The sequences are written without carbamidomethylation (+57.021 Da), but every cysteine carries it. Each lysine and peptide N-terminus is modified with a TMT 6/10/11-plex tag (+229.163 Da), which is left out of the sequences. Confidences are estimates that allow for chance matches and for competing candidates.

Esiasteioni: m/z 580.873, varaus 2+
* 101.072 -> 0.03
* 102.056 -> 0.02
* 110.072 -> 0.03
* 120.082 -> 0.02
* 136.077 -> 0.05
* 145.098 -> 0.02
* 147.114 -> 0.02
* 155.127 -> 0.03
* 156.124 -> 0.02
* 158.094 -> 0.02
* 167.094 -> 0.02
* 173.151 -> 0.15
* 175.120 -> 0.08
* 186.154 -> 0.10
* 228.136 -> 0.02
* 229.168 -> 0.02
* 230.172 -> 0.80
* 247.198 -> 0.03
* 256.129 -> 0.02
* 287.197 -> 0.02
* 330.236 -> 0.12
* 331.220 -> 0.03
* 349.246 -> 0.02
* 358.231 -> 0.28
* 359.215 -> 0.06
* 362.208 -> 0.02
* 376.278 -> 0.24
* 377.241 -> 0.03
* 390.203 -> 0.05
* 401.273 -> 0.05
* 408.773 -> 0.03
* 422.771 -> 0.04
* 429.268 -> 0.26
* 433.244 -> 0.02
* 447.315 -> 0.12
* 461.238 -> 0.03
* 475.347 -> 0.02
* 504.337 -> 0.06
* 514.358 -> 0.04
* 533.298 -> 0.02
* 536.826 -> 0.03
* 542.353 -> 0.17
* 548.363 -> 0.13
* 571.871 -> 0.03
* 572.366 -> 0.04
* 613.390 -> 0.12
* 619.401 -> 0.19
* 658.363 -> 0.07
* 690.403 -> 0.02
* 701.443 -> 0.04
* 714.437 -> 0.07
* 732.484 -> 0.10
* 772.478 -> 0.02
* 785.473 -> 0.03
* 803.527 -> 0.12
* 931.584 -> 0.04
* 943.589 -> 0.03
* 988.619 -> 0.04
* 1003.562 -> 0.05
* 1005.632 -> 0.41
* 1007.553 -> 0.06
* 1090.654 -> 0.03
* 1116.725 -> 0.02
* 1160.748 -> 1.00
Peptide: QAIATAK (confidence 99%)
Modified residues: only the fixed ones
Elemental formula: C46[13C]8H95N11[15N]2O14
Calculated mass: 1159.7331 Da
Explained intensity: 67%
Cleavages seen: 6 of 6
Precursor neutral mass: 1159.731 Da
Specificity: one end was not made by the enzyme
Order not shown by the fragments: none
Peak identities:
* 101.072 -> 0.03 "immonium Q"
* 102.056 -> 0.02 "?"
* 110.072 -> 0.03 "?"
* 120.082 -> 0.02 "?"
* 136.077 -> 0.05 "?"
* 145.098 -> 0.02 "?"
* 147.114 -> 0.02 "?"
* 155.127 -> 0.03 "?"
* 156.124 -> 0.02 "?"
* 158.094 -> 0.02 "?"
* 167.094 -> 0.02 "?"
* 173.151 -> 0.15 "?"
* 175.120 -> 0.08 "?"
* 186.154 -> 0.10 "?"
* 228.136 -> 0.02 "?"
* 229.168 -> 0.02 "?"
* 230.172 -> 0.80 "intact tag"
* 247.198 -> 0.03 "?"
* 256.129 -> 0.02 "?"
* 287.197 -> 0.02 "?"
* 330.236 -> 0.12 "a1"
* 331.220 -> 0.03 "?"
* 349.246 -> 0.02 "?"
* 358.231 -> 0.28 "b1"
* 359.215 -> 0.06 "?"
* 362.208 -> 0.02 "?"
* 376.278 -> 0.24 "y1"
* 377.241 -> 0.03 "?"
* 390.203 -> 0.05 "?"
* 401.273 -> 0.05 "a2"
* 408.773 -> 0.03 "?"
* 422.771 -> 0.04 "?"
* 429.268 -> 0.26 "b2"
* 433.244 -> 0.02 "?"
* 447.315 -> 0.12 "y2"
* 461.238 -> 0.03 "?"
* 475.347 -> 0.02 "?"
* 504.337 -> 0.06 "?"
* 514.358 -> 0.04 "a3"
* 533.298 -> 0.02 "?"
* 536.826 -> 0.03 "?"
* 542.353 -> 0.17 "b3"
* 548.363 -> 0.13 "y3"
* 571.871 -> 0.03 "precursor-H2O 2+"
* 572.366 -> 0.04 "precursor-NH3 2+"
* 613.390 -> 0.12 "b4"
* 619.401 -> 0.19 "y4"
* 658.363 -> 0.07 "?"
* 690.403 -> 0.02 "?"
* 701.443 -> 0.04 "?"
* 714.437 -> 0.07 "b5"
* 732.484 -> 0.10 "y5"
* 772.478 -> 0.02 "?"
* 785.473 -> 0.03 "b6"
* 803.527 -> 0.12 "y6"
* 931.584 -> 0.04 "?"
* 943.589 -> 0.03 "?"
* 988.619 -> 0.04 "?"
* 1003.562 -> 0.05 "?"
* 1005.632 -> 0.41 "?"
* 1007.553 -> 0.06 "?"
* 1090.654 -> 0.03 "?"
* 1116.725 -> 0.02 "?"
* 1160.748 -> 1.00 "precursor"

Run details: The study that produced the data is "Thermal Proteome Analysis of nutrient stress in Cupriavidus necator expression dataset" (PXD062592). Material from Cupriavidus necator H16 was analysed. Conditions of this sample: strain: H16; material: cells. Enzyme used for proteolysis: trypsin. Analysis was carried out on Q Exactive. Fragment m/z values are singly charged equivalents where a charge could be assigned, and as recorded otherwise.